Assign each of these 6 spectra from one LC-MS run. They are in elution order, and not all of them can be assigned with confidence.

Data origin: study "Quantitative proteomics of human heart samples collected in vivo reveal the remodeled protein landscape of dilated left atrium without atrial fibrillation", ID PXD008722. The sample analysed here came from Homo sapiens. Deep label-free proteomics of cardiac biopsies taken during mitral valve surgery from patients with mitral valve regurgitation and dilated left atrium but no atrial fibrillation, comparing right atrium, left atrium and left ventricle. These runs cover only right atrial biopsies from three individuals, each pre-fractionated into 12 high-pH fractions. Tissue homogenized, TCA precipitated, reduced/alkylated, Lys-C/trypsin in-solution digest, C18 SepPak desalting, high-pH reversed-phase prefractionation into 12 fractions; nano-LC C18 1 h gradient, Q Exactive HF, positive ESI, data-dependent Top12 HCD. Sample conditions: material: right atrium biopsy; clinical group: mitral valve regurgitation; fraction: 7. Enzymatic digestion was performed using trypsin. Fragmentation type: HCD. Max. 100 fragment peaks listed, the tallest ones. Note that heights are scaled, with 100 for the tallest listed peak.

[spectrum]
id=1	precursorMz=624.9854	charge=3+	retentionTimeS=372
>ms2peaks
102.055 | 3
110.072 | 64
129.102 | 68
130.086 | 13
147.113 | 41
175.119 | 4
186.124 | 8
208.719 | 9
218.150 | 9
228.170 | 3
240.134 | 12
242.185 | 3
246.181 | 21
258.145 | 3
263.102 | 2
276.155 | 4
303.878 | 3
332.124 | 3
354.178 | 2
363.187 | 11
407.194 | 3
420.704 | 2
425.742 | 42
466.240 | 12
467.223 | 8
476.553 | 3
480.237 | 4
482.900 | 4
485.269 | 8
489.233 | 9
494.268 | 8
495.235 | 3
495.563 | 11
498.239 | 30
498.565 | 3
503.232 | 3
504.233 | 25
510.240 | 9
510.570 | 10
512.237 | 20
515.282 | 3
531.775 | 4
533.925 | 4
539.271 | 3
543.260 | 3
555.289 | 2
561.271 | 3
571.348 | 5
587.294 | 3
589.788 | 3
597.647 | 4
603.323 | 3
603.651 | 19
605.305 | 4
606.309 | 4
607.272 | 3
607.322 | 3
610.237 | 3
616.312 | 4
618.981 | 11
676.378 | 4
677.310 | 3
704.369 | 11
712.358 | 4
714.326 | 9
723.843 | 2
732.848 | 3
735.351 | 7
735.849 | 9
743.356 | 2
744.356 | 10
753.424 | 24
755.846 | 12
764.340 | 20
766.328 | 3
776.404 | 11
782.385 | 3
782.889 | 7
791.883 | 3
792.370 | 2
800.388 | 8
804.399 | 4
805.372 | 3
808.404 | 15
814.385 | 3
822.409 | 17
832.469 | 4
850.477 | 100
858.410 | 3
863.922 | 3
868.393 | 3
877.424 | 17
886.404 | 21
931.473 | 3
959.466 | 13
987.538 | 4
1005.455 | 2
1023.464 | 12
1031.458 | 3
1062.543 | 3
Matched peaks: 102.055 imm. E, 110.072 imm. H, 129.102 y1-H2O, 130.086 y1-NH3, 147.113 y1, 228.170 y2-H2O, 240.134 b3-H2O, 242.185 int IK, 246.181 y2, 258.145 b3, 425.742 y8^2, 485.269 y9-H2O^2, 494.268 y9^2, 503.232 b9-H2O^2, 512.237 b9^2, 515.282 b5, 539.271 y14^3, 603.651 precursor-CH4SO^3, 605.305 int PP[Oxidation]GHTV, 607.322 int P[Oxidation]GHTVV, 618.981 precursor-H2O^3, 712.358 y13-CH4SO^2, 714.326 b13^2, 735.351 y13-H2O^2, 735.849 y13-NH3^2, 744.356 y13^2, 753.424 y7, 755.846 b14-H2O^2, 776.404 y14-CH4SO^2, 805.372 b15-H2O^2, 808.404 y14^2, 814.385 b15^2, 822.409 b8-CH4SO, 832.469 y8-H2O, 850.477 y8, 858.410 a8, 863.922 b16^2, 868.393 b8-H2O, 886.404 b8, 959.466 b9-CH4SO, 987.538 y9, 1005.455 b9-H2O, 1023.464 b9
Match: GSIKEM[Oxidation]SHHPP[Oxidation]GHTVVK
Assignment confidence: 70%
Not ruled out: none in contention

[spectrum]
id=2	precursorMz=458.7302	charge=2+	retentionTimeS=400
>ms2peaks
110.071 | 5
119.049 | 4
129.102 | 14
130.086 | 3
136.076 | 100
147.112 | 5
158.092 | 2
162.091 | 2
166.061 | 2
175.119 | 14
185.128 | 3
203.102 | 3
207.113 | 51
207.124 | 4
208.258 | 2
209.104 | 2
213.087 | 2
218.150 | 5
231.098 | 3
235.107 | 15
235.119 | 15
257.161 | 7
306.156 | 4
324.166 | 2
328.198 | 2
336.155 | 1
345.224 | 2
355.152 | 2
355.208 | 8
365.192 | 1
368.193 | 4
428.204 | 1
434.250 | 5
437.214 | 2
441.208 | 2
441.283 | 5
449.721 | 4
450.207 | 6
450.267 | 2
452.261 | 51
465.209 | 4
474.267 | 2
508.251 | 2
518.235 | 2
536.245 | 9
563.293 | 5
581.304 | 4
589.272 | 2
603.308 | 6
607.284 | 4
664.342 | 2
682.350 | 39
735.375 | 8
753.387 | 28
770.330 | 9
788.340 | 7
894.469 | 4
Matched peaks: 110.071 imm. H, 129.102 y1-H2O, 130.086 y1-NH3, 136.076 imm. Y, 147.112 y1, 203.102 int TE-CO, 207.113 a2, 207.124 int PH-CO, 209.104 int HA, 213.087 int TE-H2O, 218.150 y2, 231.098 int TE, 235.107 b2, 235.119 int PH, 306.156 int PHA, 336.155 b3, 355.208 y3, 368.193 y7-H2O^2, 434.250 y4-H2O, 449.721 precursor-H2O^2, 452.261 y4, 465.209 int TEPH, 563.293 y5-H2O, 581.304 y5, 664.342 y6-H2O, 682.350 y6, 735.375 y7-H2O, 753.387 y7
Match: YATEPHAK
Assignment confidence: 99%
Not ruled out: none in contention

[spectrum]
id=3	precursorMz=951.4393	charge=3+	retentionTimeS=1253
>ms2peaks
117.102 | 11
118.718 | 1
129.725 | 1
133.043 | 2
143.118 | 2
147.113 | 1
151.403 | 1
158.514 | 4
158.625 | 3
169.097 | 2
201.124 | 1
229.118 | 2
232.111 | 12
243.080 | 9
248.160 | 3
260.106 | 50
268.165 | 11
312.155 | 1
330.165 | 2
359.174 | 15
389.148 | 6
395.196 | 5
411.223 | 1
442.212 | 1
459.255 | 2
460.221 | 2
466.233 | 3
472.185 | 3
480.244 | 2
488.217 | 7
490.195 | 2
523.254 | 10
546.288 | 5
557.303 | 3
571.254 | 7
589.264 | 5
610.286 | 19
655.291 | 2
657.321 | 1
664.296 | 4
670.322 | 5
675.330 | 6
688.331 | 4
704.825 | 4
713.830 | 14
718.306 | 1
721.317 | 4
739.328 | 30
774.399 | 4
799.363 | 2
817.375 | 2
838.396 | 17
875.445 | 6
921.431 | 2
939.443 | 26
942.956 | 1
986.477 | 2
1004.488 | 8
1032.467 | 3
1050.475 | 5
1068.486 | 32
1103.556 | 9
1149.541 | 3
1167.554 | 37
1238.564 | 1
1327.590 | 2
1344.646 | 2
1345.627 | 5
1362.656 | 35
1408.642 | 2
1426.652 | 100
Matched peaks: 610.286 y5, 704.825 b12-H2O^2, 713.830 b12^2, 838.396 y7, 921.431 b8, 1004.488 b9-CH4SO, 1050.475 b9-H2O, 1068.486 b9, 1149.541 y10-H2O, 1167.554 y10, 1362.656 b12-CH4SO, 1408.642 b12-H2O, 1426.652 b12
Match: M[Oxidation]MTKKPGMFFNPEESELDLTYGNR at M+1
Assignment confidence: 15%
Not ruled out: MMTKKPGM[Oxidation]FFNPEESELDLTYGNR at M+1 (10%); MM[Oxidation]TKKPGMFFNPEESELDLTYGNR at M+1 (5%)
The peaks do not settle the modification site.

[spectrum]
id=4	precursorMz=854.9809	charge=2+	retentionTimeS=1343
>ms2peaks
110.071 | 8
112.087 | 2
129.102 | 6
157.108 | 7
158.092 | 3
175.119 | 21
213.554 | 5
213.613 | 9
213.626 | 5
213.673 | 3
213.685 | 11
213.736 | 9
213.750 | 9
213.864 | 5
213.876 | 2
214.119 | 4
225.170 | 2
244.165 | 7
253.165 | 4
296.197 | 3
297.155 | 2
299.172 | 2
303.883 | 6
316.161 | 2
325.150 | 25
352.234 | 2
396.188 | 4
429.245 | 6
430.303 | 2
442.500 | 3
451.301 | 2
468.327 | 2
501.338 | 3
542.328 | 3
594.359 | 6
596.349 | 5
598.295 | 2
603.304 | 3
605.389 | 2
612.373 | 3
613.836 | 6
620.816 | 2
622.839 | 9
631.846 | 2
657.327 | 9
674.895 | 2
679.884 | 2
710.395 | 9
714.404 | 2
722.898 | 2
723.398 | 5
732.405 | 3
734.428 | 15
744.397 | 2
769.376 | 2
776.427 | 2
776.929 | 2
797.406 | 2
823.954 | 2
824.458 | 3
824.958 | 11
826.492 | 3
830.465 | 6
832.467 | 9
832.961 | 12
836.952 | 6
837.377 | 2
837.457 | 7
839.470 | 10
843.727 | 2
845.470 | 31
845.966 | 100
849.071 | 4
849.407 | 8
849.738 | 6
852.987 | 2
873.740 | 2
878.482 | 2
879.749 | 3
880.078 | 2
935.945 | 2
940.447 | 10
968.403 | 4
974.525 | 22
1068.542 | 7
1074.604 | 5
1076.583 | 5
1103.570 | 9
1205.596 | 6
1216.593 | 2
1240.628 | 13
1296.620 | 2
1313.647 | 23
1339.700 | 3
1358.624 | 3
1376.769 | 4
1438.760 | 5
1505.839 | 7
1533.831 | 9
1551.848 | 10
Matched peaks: 110.071 imm. H, 112.087 imm. R-NH3, 157.108 y1-H2O, 158.092 y1-NH3, 175.119 y1, 253.165 b2-NH3, 316.161 y3-NH3, 352.234 b3-NH3, 429.245 y4-NH3, 451.301 b4-NH3, 468.327 b4, 605.389 b5, 620.816 y12^2, 622.839 b12-H2O^2, 631.846 b12^2, 722.898 b14-H2O^2, 723.398 b14-H2O^2 13C, 734.428 b6, 776.427 y15^2, 776.929 y15^2 13C, 830.465 y8, 845.470 precursor-H2O^2, 845.966 precursor-NH3^2, 878.482 b8, 974.525 y10, 1074.604 b10, 1103.570 y11, 1240.628 y12, 1339.700 y13, 1438.760 y14, 1505.839 a15, 1533.831 b15, 1551.848 y15
Match: RLVVHEGSPVTSISAR at M+1
Assignment confidence: 99%
Not ruled out: none in contention

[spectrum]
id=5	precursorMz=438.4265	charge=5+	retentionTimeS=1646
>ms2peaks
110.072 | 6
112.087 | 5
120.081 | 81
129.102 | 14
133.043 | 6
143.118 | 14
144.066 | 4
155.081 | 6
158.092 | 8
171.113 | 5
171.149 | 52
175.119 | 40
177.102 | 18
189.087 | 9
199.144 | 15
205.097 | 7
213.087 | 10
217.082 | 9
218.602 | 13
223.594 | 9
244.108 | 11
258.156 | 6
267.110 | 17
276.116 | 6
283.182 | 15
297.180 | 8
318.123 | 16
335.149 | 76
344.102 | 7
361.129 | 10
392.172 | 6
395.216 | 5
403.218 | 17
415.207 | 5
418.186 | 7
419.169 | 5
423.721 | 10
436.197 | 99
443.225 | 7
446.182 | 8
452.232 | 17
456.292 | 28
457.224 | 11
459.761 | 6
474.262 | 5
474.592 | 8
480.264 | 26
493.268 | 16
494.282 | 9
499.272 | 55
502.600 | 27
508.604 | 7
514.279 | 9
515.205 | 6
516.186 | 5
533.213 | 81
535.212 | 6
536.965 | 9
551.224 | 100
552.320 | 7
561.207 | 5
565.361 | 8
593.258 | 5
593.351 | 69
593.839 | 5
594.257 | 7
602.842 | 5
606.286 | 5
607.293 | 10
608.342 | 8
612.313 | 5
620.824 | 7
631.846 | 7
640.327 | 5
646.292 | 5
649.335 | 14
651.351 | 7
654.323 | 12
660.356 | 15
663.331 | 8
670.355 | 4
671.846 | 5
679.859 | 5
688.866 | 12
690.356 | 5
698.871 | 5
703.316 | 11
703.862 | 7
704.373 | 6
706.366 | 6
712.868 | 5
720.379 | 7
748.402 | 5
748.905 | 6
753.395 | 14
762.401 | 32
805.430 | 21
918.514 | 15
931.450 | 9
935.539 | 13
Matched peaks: 110.072 imm. H, 112.087 imm. R-NH3, 120.081 imm. F, 133.043 imm. C(cam), 143.118 int GI-CO, 158.092 y1-NH3, 171.113 int GI, 171.149 a2, 175.119 y1, 177.102 int GF-CO, 189.087 int TD-CO, 199.144 b2, 205.097 int GF, 213.087 int PD, 217.082 int TD, 218.602 y3^2, 258.156 int TR, 267.110 y4-H2O^2, 276.116 y4^2, 297.180 b5^2, 318.123 y2-NH3, 335.149 y2, 395.216 int TRH, 403.218 b7^2, 418.186 y3-H2O, 419.169 y3-NH3, 436.197 y3, 456.292 b4, 459.761 b8^2, 494.282 int VTRH, 508.604 b14^3, 533.213 y4-H2O, 551.224 y4, 593.351 b5, 631.846 b11^2, 646.292 y5-H2O, 651.351 b12-H2O^2, 660.356 b12^2, 703.316 y6-H2O, 753.395 b14-H2O^2, 762.401 b14^2, 805.430 b7, 918.514 b8
Match: VVTRHPDLKTDGFGIDTC[Carbamidomethyl]R at M+1
Assignment confidence: 99%
Not ruled out: none in contention

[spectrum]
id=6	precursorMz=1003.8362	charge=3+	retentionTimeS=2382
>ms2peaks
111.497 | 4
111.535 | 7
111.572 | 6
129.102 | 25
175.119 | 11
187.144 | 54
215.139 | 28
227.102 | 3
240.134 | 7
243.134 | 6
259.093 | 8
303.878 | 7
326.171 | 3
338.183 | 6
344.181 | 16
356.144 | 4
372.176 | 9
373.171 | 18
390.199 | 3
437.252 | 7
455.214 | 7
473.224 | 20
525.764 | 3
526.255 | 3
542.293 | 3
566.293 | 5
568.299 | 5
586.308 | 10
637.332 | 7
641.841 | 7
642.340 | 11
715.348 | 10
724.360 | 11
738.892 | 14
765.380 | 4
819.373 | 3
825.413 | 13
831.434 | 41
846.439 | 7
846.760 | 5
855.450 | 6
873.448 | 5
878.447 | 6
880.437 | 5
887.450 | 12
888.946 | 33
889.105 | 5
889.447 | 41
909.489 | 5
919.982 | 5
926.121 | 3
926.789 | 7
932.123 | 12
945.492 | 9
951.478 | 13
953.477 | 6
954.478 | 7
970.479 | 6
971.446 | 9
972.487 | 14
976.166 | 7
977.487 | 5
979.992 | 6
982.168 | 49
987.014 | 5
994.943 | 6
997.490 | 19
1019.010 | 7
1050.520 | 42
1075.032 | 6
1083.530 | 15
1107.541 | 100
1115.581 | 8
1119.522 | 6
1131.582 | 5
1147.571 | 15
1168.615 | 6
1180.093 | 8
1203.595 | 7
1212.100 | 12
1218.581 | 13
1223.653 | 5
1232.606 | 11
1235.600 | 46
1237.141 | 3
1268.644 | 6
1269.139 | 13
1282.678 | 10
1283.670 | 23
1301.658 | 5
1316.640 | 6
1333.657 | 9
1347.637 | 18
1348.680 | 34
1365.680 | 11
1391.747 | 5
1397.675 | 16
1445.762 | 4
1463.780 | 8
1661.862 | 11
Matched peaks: 175.119 y1, 187.144 a2, 215.139 b2, 243.134 int IE, 259.093 int EE, 326.171 b3-H2O, 338.183 y2, 344.181 b3, 372.176 int IEE, 437.252 y3, 455.214 b4-H2O, 473.224 b4, 525.764 y9^2, 566.293 y4, 568.299 b5-H2O, 586.308 b5, 637.332 y5, 715.348 b6, 724.360 y6, 738.892 y13^2, 825.413 y7, 831.434 y15^2, 878.447 b15-H2O^2, 880.437 y16-NH3^2, 887.450 b15^2, 888.946 y16^2, 889.105 y23^3, 889.447 y23^3 13C, 932.123 y24^3, 945.492 y17^2, 951.478 b16^2, 953.477 y8, 954.478 b8-H2O, 972.487 b8, 979.992 b17^2, 982.168 precursor-CH4SO^3, 987.014 y18-CH4SO^2, 997.490 precursor-H2O^3, 1019.010 y18^2, 1050.520 y9, 1083.530 y19^2, 1107.541 y10, 1115.581 y20-CH4SO^2, 1119.522 b9, 1147.571 y20^2, 1168.615 b10-CH4SO, 1180.093 y21-CH4SO^2, 1203.595 y21-NH3^2, 1212.100 y21^2, 1218.581 y11-NH3, 1232.606 b10, 1235.600 y11, 1268.644 y22^2, 1269.139 y22^2 13C, 1347.637 b11, 1348.680 y12, 1365.680 y24-CH4SO^2, 1397.675 y24^2, 1661.862 y15
Match: TIEELEKEM[Oxidation]LN[Deamidated]GQKLQGPQTSAEVYR at M+1
Assignment confidence: 90%
Not ruled out: none in contention